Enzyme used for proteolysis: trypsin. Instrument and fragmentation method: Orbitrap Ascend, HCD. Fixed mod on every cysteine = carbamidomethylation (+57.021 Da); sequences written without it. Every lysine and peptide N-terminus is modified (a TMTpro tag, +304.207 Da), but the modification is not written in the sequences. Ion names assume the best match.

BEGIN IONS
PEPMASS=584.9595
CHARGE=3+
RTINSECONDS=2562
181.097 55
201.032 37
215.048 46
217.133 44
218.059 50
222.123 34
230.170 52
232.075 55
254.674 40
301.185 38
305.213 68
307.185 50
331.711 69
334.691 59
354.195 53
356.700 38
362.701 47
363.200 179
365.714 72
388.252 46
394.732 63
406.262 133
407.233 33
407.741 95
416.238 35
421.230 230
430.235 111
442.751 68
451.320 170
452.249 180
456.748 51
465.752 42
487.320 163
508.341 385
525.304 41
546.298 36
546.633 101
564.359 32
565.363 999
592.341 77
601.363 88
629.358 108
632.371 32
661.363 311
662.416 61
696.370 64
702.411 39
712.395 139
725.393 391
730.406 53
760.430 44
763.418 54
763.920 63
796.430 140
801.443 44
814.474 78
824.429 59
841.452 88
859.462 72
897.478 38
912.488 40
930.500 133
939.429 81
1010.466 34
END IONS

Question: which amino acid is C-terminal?
Lysine, symbol K.

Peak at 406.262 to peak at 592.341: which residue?
The spacing comes out at 186.079. That corresponds to tryptophan (W), residue mass 186.079.

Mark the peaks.
- y_1, 451.320
- y_2, 508.341
- y_2^2, 254.674
- y_3, 565.363
- y_4, 725.393
- y_4^2, 363.200
- y_5, 796.430
- y_6, 897.478
- b_1, 406.262
- b_2, 592.341
- b_3-H3PO4, 661.363
- b_5-H3PO4, 859.462
- b_5-H2O, 939.429
- b_6-H3PO4, 930.500
- b_6-H2O, 1010.466
- int. CG, 218.059
- int. AC, 232.075
- whole tag, 305.213

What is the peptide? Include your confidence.
1. TWS(ph)PTACGGK - 99%

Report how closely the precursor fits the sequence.
The mass error is +0.2 ppm, as the calculated m/z is 584.9594.

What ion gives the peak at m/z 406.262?
The peak at m/z 406.262 is assigned to b_1, which represents the first residue (T), charge 1+.

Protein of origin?
SH2 domain-containing adapter protein B (SHB, Q15464), residues 209 to 218.

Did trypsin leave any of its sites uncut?
None were missed.